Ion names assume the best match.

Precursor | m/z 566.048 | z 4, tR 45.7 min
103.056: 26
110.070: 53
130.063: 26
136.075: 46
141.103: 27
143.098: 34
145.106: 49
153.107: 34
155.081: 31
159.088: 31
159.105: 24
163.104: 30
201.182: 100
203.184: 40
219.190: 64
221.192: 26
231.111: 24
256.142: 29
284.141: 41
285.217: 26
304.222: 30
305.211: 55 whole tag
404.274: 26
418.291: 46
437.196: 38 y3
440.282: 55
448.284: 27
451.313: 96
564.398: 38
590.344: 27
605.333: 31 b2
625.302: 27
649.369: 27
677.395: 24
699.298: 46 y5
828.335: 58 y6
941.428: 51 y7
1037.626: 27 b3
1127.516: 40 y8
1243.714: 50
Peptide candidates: {"(itraq8)-WNK(itraq8)PWIEFDMMR": 0.99}
Modified residues: an iTRAQ 8-plex tag on the N-terminus and an iTRAQ 8-plex tag on K3
Chemical formula: C91[13C]14H157N25[15N]2O24S2
Calculated monoisotopic mass: 2260.1747 Da
Matched intensity: 22%
Cleavages seen: 7 of 11
Source protein: Large ribosomal subunit protein bL19m (Mrpl19, Q9D338)
Residues: 260-271
Measured neutral mass: 2260.163 Da
Residues the ladder does not order: W1-N2, F8-D9, M10-R12

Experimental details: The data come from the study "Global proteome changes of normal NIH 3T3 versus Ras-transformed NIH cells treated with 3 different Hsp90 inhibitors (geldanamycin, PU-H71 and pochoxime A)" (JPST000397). The sample was taken from Mus musculus. Conditions of this sample: material: cultured fibroblast cells; time: 24 h treatment; medium: DMEM with 10% fetal bovine serum; mixed in run: normal NIH-3T3 and Ras-transformed NIH-3T3 cells treated with vehicle (DMSO), geldanamycin, PU-H71 or pochoxime A. Digestion: trypsin. Which instrument? TripleTOF 5600.